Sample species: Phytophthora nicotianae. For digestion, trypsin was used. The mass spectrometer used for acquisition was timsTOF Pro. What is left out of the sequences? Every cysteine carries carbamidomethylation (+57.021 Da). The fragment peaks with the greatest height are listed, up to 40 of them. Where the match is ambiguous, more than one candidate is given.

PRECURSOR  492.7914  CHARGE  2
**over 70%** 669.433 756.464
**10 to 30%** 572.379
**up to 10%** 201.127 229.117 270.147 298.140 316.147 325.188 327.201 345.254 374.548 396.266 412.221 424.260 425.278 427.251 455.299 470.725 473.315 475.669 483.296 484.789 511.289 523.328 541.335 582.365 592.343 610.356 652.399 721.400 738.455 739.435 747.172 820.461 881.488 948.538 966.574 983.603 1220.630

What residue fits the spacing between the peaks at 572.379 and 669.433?
Peak-to-peak difference 97.054; matches proline (P), residue mass 97.053.

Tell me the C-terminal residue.
Lysine, symbol K.

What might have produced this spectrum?
  DLSPVQVVK, 0.99

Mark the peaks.
756.464 → y7
669.433 → y6
572.379 → y5
738.455 → y7-H2O
424.260 → internal-PVQV
523.328 → internal-PVQVV
473.315 → y4
316.147 → b3
652.399 → y6-NH3
201.127 → a2
455.299 → y4-H2O
325.188 → internal-PVQ
739.435 → y7-NH3
229.117 → b2
412.221 → internal-SPVQ
820.461 → b8-H2O
345.254 → y3
298.140 → b3-H2O
721.400 → b7-H2O

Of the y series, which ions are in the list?
y3, y4, y5, y6 and y7.

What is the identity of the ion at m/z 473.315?
It is y4 at m/z 473.315: the last 4 residues (QVVK), charge 1+.